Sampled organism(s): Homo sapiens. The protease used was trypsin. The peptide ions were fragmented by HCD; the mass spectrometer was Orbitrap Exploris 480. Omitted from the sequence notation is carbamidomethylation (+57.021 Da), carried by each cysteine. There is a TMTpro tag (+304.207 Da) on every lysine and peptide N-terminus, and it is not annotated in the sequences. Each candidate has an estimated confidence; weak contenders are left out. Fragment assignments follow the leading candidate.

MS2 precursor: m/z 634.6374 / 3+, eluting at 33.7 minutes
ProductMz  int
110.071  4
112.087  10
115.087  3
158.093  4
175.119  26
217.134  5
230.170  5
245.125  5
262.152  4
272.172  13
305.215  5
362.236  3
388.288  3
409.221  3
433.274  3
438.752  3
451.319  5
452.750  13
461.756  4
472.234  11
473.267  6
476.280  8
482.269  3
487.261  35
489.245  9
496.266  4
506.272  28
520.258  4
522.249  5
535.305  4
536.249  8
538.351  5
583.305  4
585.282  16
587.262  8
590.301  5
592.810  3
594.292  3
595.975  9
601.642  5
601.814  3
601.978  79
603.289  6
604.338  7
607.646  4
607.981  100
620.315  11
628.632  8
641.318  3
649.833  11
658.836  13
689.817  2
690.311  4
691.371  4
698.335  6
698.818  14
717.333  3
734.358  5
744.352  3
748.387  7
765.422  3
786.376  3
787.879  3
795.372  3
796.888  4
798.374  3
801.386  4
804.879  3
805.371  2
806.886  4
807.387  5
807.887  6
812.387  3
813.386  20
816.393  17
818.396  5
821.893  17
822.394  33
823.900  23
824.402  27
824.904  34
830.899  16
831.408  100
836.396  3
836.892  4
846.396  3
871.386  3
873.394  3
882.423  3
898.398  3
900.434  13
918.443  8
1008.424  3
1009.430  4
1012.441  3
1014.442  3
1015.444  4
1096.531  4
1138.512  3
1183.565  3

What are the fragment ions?
- 175.119: y1+
- 262.152: y2+
- 409.221: y3+
- 506.272: y4+
- 620.315: y5+
- 734.358: y6+
- 831.408: y7+
- 362.236: b1+
- 476.280: b2+
- 604.338: b3+
- 691.371: b4+
- 748.387: b5+
- 452.750: b6++
- 536.249: b7++
- 698.818: b10++
- 158.093: y1-NH3+
- 245.125: y2-NH3+
- 489.245: y4-NH3+
- 603.289: y5-NH3+
- 717.333: y6-NH3+
- 900.434: y8-H3PO4+
- 487.261: b7-H3PO4++
- 592.810: b9-H3PO4++
- 649.833: b10-H3PO4++
- 689.817: b10-H2O++
- 690.311: b10-NH3++
- 601.978: prec-H3PO4+++
- 628.632: prec-H2O+++
- 112.087: Imm-R-NH3
- 305.215: whole tag

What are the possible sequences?
* GNQSGRS(+79.97)PNNPFSR: 0.99

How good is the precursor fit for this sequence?
Compared with the calculated m/z (634.6361), the error amounts to +2.0 ppm.